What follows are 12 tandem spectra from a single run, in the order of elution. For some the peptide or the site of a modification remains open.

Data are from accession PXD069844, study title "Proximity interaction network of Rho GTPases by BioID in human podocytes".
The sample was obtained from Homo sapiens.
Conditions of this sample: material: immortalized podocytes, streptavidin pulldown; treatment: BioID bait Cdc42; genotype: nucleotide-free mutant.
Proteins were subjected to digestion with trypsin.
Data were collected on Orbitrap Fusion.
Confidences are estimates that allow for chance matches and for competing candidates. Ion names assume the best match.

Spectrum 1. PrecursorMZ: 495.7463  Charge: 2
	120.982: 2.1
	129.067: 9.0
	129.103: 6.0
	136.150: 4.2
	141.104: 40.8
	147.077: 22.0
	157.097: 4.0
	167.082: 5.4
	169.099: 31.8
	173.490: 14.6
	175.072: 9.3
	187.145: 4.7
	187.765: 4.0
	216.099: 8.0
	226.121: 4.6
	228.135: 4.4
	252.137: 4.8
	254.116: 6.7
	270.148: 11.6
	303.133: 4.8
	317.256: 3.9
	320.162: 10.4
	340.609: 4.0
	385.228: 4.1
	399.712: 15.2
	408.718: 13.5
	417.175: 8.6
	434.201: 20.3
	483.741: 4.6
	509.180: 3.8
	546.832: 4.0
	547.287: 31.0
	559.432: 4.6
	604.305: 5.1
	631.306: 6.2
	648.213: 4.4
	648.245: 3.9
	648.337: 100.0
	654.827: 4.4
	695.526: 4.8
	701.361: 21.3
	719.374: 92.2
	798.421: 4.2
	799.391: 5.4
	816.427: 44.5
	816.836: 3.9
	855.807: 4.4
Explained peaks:
| m/z | ion |
|---|---|
| 547.287 | y4 |
| 648.337 | y5 |
| 719.374 | y6 |
| 816.427 | y7 |
| 408.718 | y7^2 |
| 175.072 | b2 |
| 631.306 | y5-NH3 |
| 701.361 | y6-H2O |
| 798.421 | y7-H2O |
| 799.391 | y7-NH3 |
| 399.712 | y7-H2O^2 |
| 254.116 | b3-H2O |
| 147.077 | a2 |
| 141.104 | internal PA-CO |
| 169.099 | internal PA |
| 252.137 | internal PAT-H2O |
| 270.148 | internal PAT |
Putative IDs:
1) SSPATADK[Carboxymethyl]R [moderate]

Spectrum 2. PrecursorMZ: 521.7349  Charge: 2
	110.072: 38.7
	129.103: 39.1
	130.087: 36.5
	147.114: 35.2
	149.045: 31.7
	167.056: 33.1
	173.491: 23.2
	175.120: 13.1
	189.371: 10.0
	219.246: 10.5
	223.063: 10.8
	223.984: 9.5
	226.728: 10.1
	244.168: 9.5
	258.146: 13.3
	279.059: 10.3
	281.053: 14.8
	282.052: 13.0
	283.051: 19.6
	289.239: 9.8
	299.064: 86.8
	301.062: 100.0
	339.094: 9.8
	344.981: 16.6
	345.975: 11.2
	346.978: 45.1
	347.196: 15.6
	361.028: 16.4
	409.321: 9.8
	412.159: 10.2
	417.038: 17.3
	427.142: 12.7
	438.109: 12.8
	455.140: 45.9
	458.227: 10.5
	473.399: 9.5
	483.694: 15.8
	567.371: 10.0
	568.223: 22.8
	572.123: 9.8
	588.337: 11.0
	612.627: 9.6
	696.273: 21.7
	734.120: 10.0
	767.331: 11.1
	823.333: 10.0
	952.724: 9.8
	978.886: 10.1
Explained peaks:
| m/z | ion |
|---|---|
| 147.114 | y1 |
| 347.196 | y3 |
| 588.337 | y5 |
| 455.140 | b3 |
| 568.223 | b4 |
| 696.273 | b5 |
| 767.331 | b6 |
| 129.103 | y1-H2O |
| 130.087 | y1-NH3 |
| 258.146 | y2-H2O |
| 458.227 | y4-NH3 |
| 438.109 | b3-NH3 |
| 427.142 | a3 |
| 110.072 | immonium H |
Putative IDs:
1) [Formyl]-C[Carboxymethyl]QHLQAEK [moderate]

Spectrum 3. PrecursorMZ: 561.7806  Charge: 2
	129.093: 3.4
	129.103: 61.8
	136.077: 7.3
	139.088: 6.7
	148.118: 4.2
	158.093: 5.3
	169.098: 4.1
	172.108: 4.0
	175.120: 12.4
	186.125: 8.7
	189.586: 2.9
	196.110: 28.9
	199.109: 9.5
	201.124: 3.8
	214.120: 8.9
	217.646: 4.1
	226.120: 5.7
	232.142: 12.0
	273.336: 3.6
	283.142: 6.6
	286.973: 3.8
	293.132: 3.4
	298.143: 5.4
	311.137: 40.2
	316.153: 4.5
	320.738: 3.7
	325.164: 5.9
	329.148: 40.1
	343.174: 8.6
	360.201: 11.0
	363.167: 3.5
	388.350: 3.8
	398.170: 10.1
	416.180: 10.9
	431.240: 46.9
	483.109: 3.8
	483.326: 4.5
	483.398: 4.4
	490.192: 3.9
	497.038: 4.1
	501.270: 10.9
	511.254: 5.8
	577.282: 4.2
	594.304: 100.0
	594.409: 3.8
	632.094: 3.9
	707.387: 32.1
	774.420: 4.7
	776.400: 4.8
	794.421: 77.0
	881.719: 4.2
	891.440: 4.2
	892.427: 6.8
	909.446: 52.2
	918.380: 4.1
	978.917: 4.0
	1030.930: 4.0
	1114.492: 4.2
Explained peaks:
| m/z | ion |
|---|---|
| 175.120 | y1 |
| 232.142 | y2 |
| 360.201 | y3 |
| 431.240 | y4 |
| 594.304 | y5 |
| 707.387 | y6 |
| 794.421 | y7 |
| 909.446 | y8 |
| 214.120 | b2 |
| 329.148 | b3 |
| 416.180 | b4 |
| 158.093 | y1-NH3 |
| 343.174 | y3-NH3 |
| 577.282 | y5-NH3 |
| 891.440 | y8-H2O |
| 892.427 | y8-NH3 |
| 196.110 | b2-H2O |
| 311.137 | b3-H2O |
| 398.170 | b4-H2O |
| 511.254 | b5-H2O |
| 186.125 | a2 |
| 201.124 | internal SL |
| 298.143 | internal DSL-H2O |
| 316.153 | internal DSL |
| 363.167 | internal YAQ |
| 136.077 | immonium Y |
Putative IDs:
1) [Formyl]-GKDSLYAQGR [high]

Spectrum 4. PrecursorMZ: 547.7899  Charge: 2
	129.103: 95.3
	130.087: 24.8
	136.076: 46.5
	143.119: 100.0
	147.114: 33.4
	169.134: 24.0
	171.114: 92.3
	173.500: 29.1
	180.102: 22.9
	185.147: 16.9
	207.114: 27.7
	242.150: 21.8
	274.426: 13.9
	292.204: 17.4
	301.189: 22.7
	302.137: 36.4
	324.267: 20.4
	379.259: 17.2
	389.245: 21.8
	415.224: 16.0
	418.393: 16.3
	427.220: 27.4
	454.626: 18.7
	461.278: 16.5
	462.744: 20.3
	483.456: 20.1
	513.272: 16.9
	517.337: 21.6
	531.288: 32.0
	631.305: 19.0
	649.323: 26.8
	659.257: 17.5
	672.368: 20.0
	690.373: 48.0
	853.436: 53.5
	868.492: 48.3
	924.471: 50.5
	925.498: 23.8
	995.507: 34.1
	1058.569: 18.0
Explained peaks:
| m/z | ion |
|---|---|
| 147.114 | y1 |
| 389.245 | y3 |
| 690.373 | y5 |
| 853.436 | y6 |
| 427.220 | y6^2 |
| 924.471 | y7 |
| 462.744 | y7^2 |
| 995.507 | y8 |
| 171.114 | b2 |
| 242.150 | b3 |
| 129.103 | y1-H2O |
| 130.087 | y1-NH3 |
| 672.368 | y5-H2O |
| 143.119 | a2 |
| 302.137 | internal DK[Carboxymethyl] |
| 415.224 | internal DK[Carboxymethyl]L |
| 136.076 | immonium Y |
Putative IDs:
1) VAAYDK[Carboxymethyl]LEK [low]

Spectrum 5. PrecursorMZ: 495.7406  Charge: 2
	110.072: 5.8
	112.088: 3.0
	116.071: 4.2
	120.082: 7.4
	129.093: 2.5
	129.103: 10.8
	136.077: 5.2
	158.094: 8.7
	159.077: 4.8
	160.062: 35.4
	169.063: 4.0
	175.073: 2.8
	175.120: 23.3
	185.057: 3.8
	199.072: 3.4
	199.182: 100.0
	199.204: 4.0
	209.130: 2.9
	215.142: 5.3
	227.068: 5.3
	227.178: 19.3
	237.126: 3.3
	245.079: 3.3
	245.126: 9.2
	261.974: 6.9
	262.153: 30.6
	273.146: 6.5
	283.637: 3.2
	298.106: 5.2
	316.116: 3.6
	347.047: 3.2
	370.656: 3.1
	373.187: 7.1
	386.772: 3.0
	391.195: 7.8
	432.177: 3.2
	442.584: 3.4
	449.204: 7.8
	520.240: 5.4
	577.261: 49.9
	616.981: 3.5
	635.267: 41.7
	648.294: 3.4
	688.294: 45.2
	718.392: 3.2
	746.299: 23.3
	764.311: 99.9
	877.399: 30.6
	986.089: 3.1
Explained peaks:
| m/z | ion |
|---|---|
| 175.120 | y1 |
| 262.153 | y2 |
| 391.195 | y3 |
| 520.240 | y4 |
| 635.267 | y5 |
| 764.311 | y6 |
| 877.399 | y7 |
| 227.178 | b2 |
| 158.094 | y1-NH3 |
| 245.126 | y2-NH3 |
| 373.187 | y3-H2O |
| 746.299 | y6-H2O |
| 199.182 | a2 |
| 227.068 | internal ES[Formyl]-H2O |
| 245.079 | internal ES[Formyl] |
| 112.088 | immonium R-NH3 |
Putative IDs:
1) LLES[Formyl]EESR [high]

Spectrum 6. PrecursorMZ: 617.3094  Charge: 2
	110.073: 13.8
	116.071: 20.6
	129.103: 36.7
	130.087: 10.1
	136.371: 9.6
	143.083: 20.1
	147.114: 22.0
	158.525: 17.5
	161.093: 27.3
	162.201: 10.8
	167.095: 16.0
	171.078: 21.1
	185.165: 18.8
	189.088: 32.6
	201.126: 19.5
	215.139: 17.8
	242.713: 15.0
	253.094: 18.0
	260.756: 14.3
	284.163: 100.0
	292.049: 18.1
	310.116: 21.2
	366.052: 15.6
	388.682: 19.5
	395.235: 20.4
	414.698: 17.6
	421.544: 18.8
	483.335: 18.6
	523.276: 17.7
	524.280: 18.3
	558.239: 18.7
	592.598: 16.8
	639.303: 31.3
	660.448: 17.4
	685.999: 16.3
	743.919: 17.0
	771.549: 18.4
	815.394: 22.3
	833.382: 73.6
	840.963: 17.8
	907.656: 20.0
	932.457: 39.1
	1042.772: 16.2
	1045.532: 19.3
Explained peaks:
| m/z | ion |
|---|---|
| 147.114 | y1 |
| 395.235 | y3 |
| 524.280 | y4 |
| 639.303 | y5 |
| 388.682 | y6^2 |
| 833.382 | y7 |
| 932.457 | y8 |
| 1045.532 | y9 |
| 523.276 | y9^2 |
| 189.088 | b2 |
| 129.103 | y1-H2O |
| 130.087 | y1-NH3 |
| 171.078 | b2-H2O |
| 284.163 | b3-H2O |
| 161.093 | a2 |
| 215.139 | internal TL |
| 253.094 | internal HD |
| 310.116 | internal GHD |
| 110.073 | immonium H |
Putative IDs:
1) STLVGHDT[Formyl]FTK [moderate]
2) STLVGHDTFT[Formyl]K [very low]

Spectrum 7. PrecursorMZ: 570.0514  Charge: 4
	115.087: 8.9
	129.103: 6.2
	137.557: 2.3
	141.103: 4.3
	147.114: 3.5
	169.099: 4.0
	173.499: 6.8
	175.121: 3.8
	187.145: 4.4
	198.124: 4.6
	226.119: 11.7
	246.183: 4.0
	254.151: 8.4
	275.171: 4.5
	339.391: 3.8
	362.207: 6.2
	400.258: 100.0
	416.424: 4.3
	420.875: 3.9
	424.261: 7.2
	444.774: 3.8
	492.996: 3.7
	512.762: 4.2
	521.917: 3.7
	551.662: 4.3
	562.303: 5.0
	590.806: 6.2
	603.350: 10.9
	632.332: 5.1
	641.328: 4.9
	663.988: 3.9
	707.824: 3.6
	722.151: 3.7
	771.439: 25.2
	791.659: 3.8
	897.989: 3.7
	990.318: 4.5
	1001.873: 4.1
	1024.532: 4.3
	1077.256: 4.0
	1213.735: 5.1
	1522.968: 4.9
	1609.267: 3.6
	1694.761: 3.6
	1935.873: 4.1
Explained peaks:
| m/z | ion |
|---|---|
| 147.114 | y1 |
| 275.171 | y3 |
| 362.207 | y4 |
| 603.350 | y7 |
| 771.439 | y9 |
| 512.762 | b9^2 |
| 562.303 | b10^2 |
| 590.806 | b11^2 |
| 641.328 | b12^2 |
| 129.103 | y1-H2O |
| 632.332 | b12-H2O^2 |
| 226.119 | internal PAG |
Putative IDs:
1) DK[Carboxymethyl]RPLSGPDVGTPQPAGLASGAK [very low]

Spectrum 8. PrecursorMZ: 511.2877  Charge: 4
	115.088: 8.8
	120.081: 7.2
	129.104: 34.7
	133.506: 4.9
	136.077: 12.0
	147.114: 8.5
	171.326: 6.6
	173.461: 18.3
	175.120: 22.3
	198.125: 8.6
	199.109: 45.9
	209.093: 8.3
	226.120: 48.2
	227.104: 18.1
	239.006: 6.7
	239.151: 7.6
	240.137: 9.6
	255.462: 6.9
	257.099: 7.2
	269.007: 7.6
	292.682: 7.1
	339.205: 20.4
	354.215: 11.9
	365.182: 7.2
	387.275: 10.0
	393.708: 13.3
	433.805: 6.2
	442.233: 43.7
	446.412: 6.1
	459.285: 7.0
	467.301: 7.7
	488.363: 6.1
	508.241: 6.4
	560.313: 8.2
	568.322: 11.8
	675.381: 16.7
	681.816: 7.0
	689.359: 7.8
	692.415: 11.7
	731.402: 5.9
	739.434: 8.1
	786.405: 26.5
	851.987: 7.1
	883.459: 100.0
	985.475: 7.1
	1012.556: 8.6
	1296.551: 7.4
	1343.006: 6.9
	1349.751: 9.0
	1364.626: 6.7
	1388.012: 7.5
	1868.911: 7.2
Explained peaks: nothing assigned
Putative IDs: no reliable match

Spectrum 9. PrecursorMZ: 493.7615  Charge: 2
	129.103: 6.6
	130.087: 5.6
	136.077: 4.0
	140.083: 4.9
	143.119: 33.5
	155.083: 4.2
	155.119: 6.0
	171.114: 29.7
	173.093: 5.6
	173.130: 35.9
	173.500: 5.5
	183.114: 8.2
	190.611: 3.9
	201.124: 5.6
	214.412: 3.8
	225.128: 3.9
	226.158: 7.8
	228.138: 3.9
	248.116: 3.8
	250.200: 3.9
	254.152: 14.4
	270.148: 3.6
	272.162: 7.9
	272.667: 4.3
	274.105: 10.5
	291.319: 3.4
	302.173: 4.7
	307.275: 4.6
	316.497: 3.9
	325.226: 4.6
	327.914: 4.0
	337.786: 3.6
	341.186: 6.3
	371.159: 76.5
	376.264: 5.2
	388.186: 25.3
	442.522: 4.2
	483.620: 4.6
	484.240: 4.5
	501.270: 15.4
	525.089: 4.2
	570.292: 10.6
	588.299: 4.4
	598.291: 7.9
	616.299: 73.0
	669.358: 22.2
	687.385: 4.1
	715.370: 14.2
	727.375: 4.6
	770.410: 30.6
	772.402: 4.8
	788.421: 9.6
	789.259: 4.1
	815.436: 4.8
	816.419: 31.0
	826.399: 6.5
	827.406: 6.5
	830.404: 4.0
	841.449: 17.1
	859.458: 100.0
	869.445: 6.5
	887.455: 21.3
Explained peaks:
| m/z | ion |
|---|---|
| 616.299 | y5 |
| 715.370 | y6 |
| 816.419 | y7 |
| 887.455 | y8 |
| 171.114 | b2 |
| 272.162 | b3 |
| 129.103 | y1-H2O |
| 130.087 | y1-NH3 |
| 598.291 | y5-H2O |
| 869.445 | y8-H2O |
| 254.152 | b3-H2O |
| 143.119 | a2 |
Putative IDs:
1) VATVPQS[Formyl]EK [high]

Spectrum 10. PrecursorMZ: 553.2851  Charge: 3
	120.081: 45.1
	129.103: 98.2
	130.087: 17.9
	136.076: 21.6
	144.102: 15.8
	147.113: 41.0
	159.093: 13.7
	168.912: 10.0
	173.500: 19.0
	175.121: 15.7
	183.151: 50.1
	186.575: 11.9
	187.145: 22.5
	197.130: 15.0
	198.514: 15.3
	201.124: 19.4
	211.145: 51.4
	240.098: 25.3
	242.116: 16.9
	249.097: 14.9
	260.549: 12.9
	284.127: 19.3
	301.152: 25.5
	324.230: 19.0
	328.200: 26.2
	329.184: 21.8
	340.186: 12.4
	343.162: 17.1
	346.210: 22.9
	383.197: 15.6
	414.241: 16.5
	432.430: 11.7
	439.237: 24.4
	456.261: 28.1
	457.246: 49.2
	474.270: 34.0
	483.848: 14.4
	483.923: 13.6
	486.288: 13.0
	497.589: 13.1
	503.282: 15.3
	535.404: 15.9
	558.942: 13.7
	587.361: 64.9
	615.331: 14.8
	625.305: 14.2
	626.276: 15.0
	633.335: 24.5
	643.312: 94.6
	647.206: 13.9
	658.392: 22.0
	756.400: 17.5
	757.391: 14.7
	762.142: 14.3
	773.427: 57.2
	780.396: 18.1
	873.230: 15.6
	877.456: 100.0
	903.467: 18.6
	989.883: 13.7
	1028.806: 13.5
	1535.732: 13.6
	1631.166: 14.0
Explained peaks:
| m/z | ion |
|---|---|
| 147.113 | y1 |
| 346.210 | y3 |
| 474.270 | y4 |
| 587.361 | y5 |
| 658.392 | y6 |
| 773.427 | y7 |
| 301.152 | b2 |
| 414.241 | b3 |
| 643.312 | b5 |
| 756.400 | b6 |
| 129.103 | y1-H2O |
| 130.087 | y1-NH3 |
| 201.124 | y2-NH3 |
| 328.200 | y3-H2O |
| 329.184 | y3-NH3 |
| 456.261 | y4-H2O |
| 457.246 | y4-NH3 |
| 284.127 | b2-NH3 |
| 625.305 | b5-H2O |
| 626.276 | b5-NH3 |
| 343.162 | internal LND |
Putative IDs:
1) NK[Carboxymethyl]LNDLEDALQQAK [moderate]

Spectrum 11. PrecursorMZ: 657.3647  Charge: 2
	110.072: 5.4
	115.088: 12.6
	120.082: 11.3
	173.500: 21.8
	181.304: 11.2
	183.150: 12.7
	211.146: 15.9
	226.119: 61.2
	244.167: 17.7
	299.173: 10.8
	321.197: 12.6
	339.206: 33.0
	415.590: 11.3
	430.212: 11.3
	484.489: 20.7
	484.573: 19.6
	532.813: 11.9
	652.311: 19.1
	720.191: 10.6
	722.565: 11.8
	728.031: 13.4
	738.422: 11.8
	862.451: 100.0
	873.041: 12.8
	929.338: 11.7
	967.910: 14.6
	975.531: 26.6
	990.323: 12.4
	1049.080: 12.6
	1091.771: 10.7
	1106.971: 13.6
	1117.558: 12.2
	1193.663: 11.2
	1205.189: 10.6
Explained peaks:
| m/z | ion |
|---|---|
| 652.311 | y5 |
| 862.451 | y7 |
| 975.531 | y8 |
| 211.146 | b2 |
| 339.206 | b3 |
| 321.197 | b3-H2O |
| 183.150 | a2 |
| 120.082 | immonium F |
Putative IDs:
1) LPQLPITNFS[Formyl]R [very low]
2) LPQLPIT[Formyl]NFSR [very low]

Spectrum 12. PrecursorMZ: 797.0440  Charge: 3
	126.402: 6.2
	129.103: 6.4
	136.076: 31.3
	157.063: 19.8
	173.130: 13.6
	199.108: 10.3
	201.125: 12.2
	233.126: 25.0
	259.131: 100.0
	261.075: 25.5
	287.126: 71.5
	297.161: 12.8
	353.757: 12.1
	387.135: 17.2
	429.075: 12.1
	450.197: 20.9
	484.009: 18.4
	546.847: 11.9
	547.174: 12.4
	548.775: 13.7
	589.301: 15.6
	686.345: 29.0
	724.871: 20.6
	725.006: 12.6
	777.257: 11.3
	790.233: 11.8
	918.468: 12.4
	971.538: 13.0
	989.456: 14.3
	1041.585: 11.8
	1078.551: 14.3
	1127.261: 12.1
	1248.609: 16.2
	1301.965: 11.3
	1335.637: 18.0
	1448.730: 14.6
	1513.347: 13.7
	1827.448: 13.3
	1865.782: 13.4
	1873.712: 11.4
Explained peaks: nothing assigned
Putative IDs: no reliable match